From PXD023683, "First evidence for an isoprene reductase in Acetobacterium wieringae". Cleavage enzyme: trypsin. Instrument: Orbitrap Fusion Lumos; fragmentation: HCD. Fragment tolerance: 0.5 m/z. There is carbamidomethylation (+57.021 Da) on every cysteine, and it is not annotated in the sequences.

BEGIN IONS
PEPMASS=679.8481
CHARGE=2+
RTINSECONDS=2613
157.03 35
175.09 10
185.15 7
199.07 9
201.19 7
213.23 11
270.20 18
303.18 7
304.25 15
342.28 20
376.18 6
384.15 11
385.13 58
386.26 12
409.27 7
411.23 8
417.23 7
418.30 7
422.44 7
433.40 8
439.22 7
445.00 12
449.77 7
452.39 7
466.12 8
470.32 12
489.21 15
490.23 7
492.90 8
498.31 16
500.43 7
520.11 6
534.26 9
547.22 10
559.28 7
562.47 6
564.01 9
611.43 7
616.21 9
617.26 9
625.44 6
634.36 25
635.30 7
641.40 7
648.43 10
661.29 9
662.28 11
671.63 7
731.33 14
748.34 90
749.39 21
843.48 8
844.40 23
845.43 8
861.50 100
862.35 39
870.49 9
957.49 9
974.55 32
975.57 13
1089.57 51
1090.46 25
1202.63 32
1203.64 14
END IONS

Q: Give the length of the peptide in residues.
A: The peptide has 11 residues.

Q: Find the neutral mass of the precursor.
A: 1357.682 Da; that is (m/z − 1.00728) times 2.

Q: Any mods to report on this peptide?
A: Yes, list carbamylation on the N-terminus.

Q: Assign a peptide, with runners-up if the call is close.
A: (carb)-ILDIINSNEER
Est. probability: 0.90

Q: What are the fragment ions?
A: 157.03 = b1, 175.09 = y1, 270.20 = b2, 304.25 = y2, 385.13 = b3, 386.26 = b3 isotope, 433.40 = y3, 470.32 = a4, 498.31 = b4, 547.22 = y4, 611.43 = b5, 616.21 = y5-H2O, 634.36 = y5, 635.30 = y5 isotope, 731.33 = y6-NH3, 748.34 = y6, 749.39 = y6 isotope, 843.48 = y7-H2O, 844.40 = y7-NH3, 845.43 = y7-NH3 isotope, 861.50 = y7, 862.35 = y7 isotope, 957.49 = y8-NH3, 974.55 = y8, 975.57 = y8 isotope, 1089.57 = y9, 1090.46 = y9 isotope, 1202.63 = y10, 1203.64 = y10 isotope

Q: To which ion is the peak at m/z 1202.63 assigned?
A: The ion y10 gives the peak at m/z 1202.63; it corresponds to the last 10 residues (LDIINSNEER), charge 1+.

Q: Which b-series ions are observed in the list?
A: b1, b2, b3, b4 and b5.